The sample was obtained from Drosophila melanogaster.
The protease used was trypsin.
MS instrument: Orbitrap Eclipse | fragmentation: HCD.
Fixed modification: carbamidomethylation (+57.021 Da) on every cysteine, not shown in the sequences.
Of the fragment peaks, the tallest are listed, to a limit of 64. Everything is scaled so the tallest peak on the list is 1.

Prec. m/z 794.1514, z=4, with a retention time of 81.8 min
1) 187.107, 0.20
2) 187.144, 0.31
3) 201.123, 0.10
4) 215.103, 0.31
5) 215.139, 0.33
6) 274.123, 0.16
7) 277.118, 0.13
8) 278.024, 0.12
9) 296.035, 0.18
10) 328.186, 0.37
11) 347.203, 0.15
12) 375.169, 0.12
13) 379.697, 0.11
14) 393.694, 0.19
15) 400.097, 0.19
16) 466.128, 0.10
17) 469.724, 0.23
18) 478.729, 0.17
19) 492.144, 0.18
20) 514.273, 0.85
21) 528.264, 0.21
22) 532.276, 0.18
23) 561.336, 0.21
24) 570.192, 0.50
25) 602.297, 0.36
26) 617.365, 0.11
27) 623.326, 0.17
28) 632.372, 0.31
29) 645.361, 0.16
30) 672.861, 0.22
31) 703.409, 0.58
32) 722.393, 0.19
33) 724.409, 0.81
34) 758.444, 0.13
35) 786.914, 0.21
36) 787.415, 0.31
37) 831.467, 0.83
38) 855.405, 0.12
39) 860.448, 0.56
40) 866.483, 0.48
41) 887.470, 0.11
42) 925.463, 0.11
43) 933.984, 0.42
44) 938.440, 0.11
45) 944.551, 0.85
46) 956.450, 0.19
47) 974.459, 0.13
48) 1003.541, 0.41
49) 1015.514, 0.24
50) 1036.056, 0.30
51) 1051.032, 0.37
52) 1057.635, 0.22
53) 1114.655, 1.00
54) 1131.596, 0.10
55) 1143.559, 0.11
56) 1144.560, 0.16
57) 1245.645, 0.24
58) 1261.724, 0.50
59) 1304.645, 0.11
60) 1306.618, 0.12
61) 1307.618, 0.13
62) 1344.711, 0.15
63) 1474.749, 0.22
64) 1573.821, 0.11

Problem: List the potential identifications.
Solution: LCTLNPSSTVAYFFEVVNQHAAPIPQGGR
Confidence: 0.99

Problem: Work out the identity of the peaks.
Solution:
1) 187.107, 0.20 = unknown
2) 187.144, 0.31 = unknown
3) 201.123, 0.10 = unknown
4) 215.103, 0.31 = unknown
5) 215.139, 0.33 = unknown
6) 274.123, 0.16 = b2
7) 277.118, 0.13 = unknown
8) 278.024, 0.12 = unknown
9) 296.035, 0.18 = unknown
10) 328.186, 0.37 = unknown
11) 347.203, 0.15 = unknown
12) 375.169, 0.12 = b3
13) 379.697, 0.11 = unknown
14) 393.694, 0.19 = unknown
15) 400.097, 0.19 = unknown
16) 466.128, 0.10 = unknown
17) 469.724, 0.23 = unknown
18) 478.729, 0.17 = unknown
19) 492.144, 0.18 = unknown
20) 514.273, 0.85 = y5
21) 528.264, 0.21 = unknown
22) 532.276, 0.18 = unknown
23) 561.336, 0.21 = unknown
24) 570.192, 0.50 = unknown
25) 602.297, 0.36 = b5
26) 617.365, 0.11 = unknown
27) 623.326, 0.17 = y12 2+
28) 632.372, 0.31 = unknown
29) 645.361, 0.16 = unknown
30) 672.861, 0.22 = y13 2+
31) 703.409, 0.58 = unknown
32) 722.393, 0.19 = y14 2+
33) 724.409, 0.81 = y7
34) 758.444, 0.13 = unknown
35) 786.914, 0.21 = y15 2+
36) 787.415, 0.31 = y15 2+ 13C
37) 831.467, 0.83 = unknown
38) 855.405, 0.12 = b8-H2O
39) 860.448, 0.56 = y16 2+
40) 866.483, 0.48 = y9
41) 887.470, 0.11 = unknown
42) 925.463, 0.11 = y17-NH3 2+
43) 933.984, 0.42 = y17 2+
44) 938.440, 0.11 = unknown
45) 944.551, 0.85 = unknown
46) 956.450, 0.19 = b9-H2O
47) 974.459, 0.13 = b9
48) 1003.541, 0.41 = y10
49) 1015.514, 0.24 = y18 2+
50) 1036.056, 0.30 = unknown
51) 1051.032, 0.37 = y19 2+
52) 1057.635, 0.22 = unknown
53) 1114.655, 1.00 = unknown
54) 1131.596, 0.10 = y11
55) 1143.559, 0.11 = unknown
56) 1144.560, 0.16 = b11
57) 1245.645, 0.24 = y12
58) 1261.724, 0.50 = unknown
59) 1304.645, 0.11 = unknown
60) 1306.618, 0.12 = unknown
61) 1307.618, 0.13 = b12
62) 1344.711, 0.15 = y13
63) 1474.749, 0.22 = unknown
64) 1573.821, 0.11 = unknown
Looks chimeric with: DVLFGLLQAATIATR, 2+, precursor 794.96. Ions: b2 215.103, b3 328.186, y3 347.203, b5 532.276, y5 561.336, y6 632.372, b6 645.361, y7 703.409, b7 758.444, y8 831.467, y9 944.551, y10 1057.635, y11 1114.655, y12 1261.724